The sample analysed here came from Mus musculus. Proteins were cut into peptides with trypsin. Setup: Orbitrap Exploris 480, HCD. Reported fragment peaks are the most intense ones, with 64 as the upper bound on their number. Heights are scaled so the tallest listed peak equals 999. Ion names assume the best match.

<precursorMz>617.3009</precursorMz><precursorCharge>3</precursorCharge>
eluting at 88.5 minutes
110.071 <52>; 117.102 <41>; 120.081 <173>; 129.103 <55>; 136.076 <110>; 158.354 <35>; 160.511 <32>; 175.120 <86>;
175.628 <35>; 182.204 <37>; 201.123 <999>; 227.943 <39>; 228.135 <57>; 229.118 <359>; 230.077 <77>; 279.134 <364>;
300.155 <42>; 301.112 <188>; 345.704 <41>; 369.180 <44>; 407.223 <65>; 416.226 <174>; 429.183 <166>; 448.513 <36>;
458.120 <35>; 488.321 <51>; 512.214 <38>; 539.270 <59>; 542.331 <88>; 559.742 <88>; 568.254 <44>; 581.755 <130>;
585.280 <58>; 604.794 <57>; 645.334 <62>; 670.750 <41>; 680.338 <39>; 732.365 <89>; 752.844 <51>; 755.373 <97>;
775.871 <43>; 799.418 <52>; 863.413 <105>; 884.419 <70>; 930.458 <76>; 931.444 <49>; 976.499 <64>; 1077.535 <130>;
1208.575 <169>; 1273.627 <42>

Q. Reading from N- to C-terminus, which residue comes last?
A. Tyrosine (Y)

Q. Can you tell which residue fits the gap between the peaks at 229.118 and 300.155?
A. The residue matching the gap of 71.037 is alanine (A), residue mass 71.037.

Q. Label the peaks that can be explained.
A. y2 +PY 279.134; y3 +K 407.223; y5 +HT 645.334; y6 +S 732.365; y7 +M 863.413; y8 +L 976.499; y9 +T 1077.535; y9^2+ 539.270; y10 +M 1208.575; y10^2+ 604.794; y13^2+ +NDI 775.871; b2 +DL 229.118; b3 +A 300.155; a2 201.123; internal ND 230.077; internal AND 301.112; immonium H 110.071; immonium Y 136.076

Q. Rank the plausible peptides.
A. DLANDIMTLMSHTKPY (0.99)